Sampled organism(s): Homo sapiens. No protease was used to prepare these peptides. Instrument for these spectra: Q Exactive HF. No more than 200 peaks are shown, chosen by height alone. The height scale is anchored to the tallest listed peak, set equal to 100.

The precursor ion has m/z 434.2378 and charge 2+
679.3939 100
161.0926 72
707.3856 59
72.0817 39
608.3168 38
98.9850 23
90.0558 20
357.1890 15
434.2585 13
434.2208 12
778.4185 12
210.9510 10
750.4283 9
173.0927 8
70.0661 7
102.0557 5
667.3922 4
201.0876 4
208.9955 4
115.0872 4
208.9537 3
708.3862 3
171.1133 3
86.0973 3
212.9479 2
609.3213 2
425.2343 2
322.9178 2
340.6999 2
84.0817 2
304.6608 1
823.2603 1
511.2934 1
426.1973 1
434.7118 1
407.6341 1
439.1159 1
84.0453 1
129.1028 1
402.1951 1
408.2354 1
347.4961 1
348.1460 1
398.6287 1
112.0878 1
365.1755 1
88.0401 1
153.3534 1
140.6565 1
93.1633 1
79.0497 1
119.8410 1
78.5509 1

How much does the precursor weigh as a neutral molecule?
First m/z − 1.00728, then × 2: 866.461 Da.

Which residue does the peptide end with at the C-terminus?
A, that is, alanine.

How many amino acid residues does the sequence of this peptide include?
Its length is 9 residues.

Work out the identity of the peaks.
90.06 is y1, 161.09 is y2, 173.09 is b2, 608.32 is b6, 304.66 is b6(2+), 707.39 is b7, 778.42 is b8, 679.39 is a7, 750.43 is a8, 425.23 is parent-18(2+), 171.11 is internal VA, 72.08 is V immonium, 86.10 is L/I immonium, 609.32 is b6+i, 708.39 is b7+i

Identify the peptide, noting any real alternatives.
TANAHLVAA
Certainty: 0.90

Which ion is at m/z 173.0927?
At m/z 173.0927 the ion is b2, which denotes the first 2 residues (TA), charge 1+.

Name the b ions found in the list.
b2, b6, b7 and b8.

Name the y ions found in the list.
y1 and y2.